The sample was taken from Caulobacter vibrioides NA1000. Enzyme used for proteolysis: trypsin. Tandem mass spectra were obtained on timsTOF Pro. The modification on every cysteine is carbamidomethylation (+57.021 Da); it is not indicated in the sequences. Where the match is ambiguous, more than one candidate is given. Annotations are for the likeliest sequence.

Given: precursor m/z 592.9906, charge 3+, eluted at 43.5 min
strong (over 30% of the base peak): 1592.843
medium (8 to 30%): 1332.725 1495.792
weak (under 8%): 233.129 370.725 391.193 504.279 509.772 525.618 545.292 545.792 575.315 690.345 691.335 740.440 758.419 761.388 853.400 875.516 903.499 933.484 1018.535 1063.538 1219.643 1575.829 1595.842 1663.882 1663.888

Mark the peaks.
1592.843 -> y13, 1495.792 -> y12, 1332.725 -> y11, 575.315 -> y5, 504.279 -> y4, 1219.643 -> y10, 1663.882 -> y14, 690.345 -> y6, 740.440 -> int PYLRPL, 853.400 -> y7, 1063.538 -> y9, 391.193 -> y3, 1575.829 -> y13-NH3

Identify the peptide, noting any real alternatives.
LAPYLRPLYDALTDR
ID confidence: firm, 99%

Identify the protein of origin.
PhoH-like protein (CCNA_02727, A0A0H3C9V0), residues 135 to 149.

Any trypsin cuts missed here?
None.

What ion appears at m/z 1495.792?
Peak at m/z 1495.792, assigned y12: the last 12 residues (YLRPLYDALTDR), charge 1+.

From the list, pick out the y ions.
y3, y4, y5, y6, y7, y9, y10, y11, y12, y13 and y14.